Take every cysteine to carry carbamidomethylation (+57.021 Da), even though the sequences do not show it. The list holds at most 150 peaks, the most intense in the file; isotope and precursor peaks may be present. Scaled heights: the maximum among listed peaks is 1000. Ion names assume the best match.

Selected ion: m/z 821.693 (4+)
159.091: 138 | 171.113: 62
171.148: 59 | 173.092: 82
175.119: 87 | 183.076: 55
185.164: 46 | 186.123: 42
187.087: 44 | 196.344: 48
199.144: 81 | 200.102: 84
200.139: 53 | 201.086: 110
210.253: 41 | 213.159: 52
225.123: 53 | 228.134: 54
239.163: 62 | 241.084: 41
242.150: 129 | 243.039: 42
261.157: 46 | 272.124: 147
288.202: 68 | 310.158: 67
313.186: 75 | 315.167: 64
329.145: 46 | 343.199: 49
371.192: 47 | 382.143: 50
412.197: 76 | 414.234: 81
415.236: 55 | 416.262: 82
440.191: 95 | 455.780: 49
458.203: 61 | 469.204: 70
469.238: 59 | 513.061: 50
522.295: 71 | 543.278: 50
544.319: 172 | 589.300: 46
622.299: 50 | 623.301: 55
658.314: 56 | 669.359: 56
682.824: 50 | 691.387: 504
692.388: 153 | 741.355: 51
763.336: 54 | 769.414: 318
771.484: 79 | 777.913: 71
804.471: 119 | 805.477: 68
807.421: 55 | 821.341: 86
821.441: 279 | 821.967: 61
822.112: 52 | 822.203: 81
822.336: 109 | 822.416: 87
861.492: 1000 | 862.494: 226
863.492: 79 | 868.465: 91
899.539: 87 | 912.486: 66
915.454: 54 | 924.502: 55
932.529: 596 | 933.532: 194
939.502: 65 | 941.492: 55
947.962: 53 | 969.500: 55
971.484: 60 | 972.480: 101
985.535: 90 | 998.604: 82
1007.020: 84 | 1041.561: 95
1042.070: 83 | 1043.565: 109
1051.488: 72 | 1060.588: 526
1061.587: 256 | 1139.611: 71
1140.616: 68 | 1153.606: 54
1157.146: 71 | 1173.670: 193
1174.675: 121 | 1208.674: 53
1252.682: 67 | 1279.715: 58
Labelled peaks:
159.09  W immonium
171.11  internal AV
173.09  a2
175.12  y1
183.08  b2-H2O
185.16  internal VI-CO
200.10  internal QA
200.14  internal NI-CO
201.09  b2
213.16  internal VI
228.13  internal NI
242.15  internal QI
261.16  internal IF
272.12  b3
288.20  y2
313.19  internal IQA
315.17  internal SNI
343.20  internal ITAG
414.23  internal VSNI
416.26  y3
440.19  b4-H2O
458.20  b4
544.32  y4
658.31  b6
691.39  y5
692.39  y5+i
804.47  y6
805.48  y6+i
861.49  y7
862.49  y7+i
863.49  y7+2i
932.53  y8
933.53  y8+i
972.48  b9
1043.57  y9-NH3
1060.59  y9
1061.59  y9+i
1173.67  y10
1174.68  y10+i
Matches: {"EAAWTVSNITAGNQKQIQAVIQAGIFQQLR": "very high, 99%"}
Intensity explained: 58%
Bonds covered: 15 of 29
Protein: Importin subunit alpha (Pen, P52295)
Precursor neutral mass: 3282.743 Da
Stretches of unproven order: E1-A2, T5-V6, S7-I9, T10-V20

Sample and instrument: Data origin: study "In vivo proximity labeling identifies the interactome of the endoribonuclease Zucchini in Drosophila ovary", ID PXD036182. The specimen is from Drosophila melanogaster. Sample details: material: ovary; extract: streptavidin-enriched biotinylated peptides. The peptides come from proteins digested with trypsin. The peptide ions were fragmented by HCD; the mass spectrometer was Orbitrap Eclipse.